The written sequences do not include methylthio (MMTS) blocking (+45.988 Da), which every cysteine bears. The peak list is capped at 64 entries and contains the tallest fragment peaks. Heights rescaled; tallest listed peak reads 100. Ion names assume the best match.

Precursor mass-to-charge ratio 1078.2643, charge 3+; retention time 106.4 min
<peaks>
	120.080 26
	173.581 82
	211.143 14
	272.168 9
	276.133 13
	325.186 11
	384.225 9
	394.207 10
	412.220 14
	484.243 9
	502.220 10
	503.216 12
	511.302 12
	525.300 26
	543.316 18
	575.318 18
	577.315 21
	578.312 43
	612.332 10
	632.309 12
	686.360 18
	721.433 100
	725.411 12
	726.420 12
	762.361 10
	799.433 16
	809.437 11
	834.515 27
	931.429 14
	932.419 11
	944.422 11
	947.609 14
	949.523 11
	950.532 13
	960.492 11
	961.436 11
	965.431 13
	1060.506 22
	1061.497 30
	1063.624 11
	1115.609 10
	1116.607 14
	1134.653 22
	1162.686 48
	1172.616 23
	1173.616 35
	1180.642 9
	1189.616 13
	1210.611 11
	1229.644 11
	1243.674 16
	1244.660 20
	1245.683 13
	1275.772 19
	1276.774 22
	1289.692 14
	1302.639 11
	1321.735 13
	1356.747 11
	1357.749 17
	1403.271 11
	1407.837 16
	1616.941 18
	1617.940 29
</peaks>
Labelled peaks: 511.30 -> y4; 721.43 -> y6; 834.52 -> y7; 947.61 -> y8; 1162.69 -> y10; 1275.77 -> y11; 1616.94 -> y14; 1245.68 -> y22++; 543.32 -> b6; 1116.61 -> y20-NH3++; 1180.64 -> y21-NH3++; 412.22 -> b5-H2O; 525.30 -> b6-H2O; 725.41 -> b8-H2O; 1210.61 -> b13-NH3; 276.13 -> internal-GAF; 325.19 -> internal-NPL; 120.08 -> immonium F; 1276.77 -> y11 13C; 1617.94 -> y14 13C
Rank 1: AGTSLLLSLQDGAFQNPLMISQLLPILNHK 0.90
PTMs: none; Chemical formula: C146H242N38O42S; Explained intensity: 39%; Bond coverage: 9 of 29; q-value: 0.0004; Protein match: Transcobalamin-2 (Tcn2, O88968); Protein's organism: Mus musculus; Precursor neutral mass: 3231.771 Da; Residues whose order the peaks leave open: A1-L6, L7-S8, L9-N16, P17-M19, S21-Q22, P25-I26, L27-K30

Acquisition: Taxon: Mus musculus. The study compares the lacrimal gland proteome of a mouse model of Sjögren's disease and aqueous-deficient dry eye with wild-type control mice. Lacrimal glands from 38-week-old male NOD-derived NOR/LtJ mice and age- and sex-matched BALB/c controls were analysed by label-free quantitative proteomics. The sample: material: lacrimal gland; strain: BALB/c; health: healthy control; time: 38 weeks of age; extract: urea lysate, S-Trap tryptic digest. Digestion enzyme: trypsin. MS instrument: Orbitrap Fusion ETD | fragmentation: HCD.